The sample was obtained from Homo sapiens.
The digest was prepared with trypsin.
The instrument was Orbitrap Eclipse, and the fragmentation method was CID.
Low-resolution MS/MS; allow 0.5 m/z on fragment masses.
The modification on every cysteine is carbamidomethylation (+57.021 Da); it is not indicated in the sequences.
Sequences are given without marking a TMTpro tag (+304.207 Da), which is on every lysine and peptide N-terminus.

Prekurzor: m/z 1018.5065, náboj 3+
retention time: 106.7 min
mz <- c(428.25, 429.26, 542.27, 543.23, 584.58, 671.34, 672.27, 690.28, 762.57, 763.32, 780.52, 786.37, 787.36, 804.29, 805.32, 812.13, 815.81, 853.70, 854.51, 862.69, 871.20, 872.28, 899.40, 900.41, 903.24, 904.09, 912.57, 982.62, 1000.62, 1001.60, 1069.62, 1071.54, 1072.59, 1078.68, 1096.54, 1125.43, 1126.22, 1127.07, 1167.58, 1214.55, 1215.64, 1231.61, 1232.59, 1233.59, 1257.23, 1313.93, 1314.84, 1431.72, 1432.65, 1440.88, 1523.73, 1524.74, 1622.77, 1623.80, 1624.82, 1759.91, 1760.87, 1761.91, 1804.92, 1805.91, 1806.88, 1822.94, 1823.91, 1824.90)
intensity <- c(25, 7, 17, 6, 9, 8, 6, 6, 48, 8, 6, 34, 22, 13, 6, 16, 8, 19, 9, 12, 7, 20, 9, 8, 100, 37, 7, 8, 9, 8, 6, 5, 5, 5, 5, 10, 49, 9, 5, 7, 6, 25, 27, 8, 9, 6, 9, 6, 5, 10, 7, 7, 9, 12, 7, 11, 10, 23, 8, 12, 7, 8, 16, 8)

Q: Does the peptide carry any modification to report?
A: No modification to report.

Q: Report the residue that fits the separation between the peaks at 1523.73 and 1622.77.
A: Taking the difference yields 99.04, in agreement with valine (V), residue mass 99.07.

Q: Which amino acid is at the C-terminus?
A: R = arginine.

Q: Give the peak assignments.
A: 428.25 = y4 | 429.26 = y4 M+1 | 542.27 = y5 | 543.23 = y5 M+1 | 671.34 = y6 | 762.57 = b11++ | 786.37 = y7 | 812.13 = b12++ | 853.70 = b13-H2O++ | 862.69 = b13++ | 899.40 = y8 | 903.24 = b14-H2O++ | 982.62 = y9-H2O | 1000.62 = y9 | 1071.54 = y10 | 1096.54 = b7 | 1167.58 = b8 | 1214.55 = y11-NH3 | 1215.64 = y11-NH3 M+1 | 1231.61 = y11 | 1431.72 = y13 | 1432.65 = y13 M+1 | 1523.73 = b11 | 1524.74 = b11 M+1 | 1622.77 = b12 | 1804.92 = b14-H2O | 1805.91 = b14-NH3 | 1806.88 = b14-NH3 M+1 | 1822.94 = b14

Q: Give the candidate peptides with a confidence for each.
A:
1. DAIMETMADQIVTVCATLDENPGVR 99%

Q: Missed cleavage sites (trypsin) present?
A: Missed cleavages: none.

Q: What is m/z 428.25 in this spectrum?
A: The peak at m/z 428.25 is y4: the last 4 residues (PGVR), charge 1+.

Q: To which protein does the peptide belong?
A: Syntaxin-binding protein 3 (STXBP3, O00186), residues 171 to 195.

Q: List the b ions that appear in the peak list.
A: b7, b8, b11, b12, b13 and b14.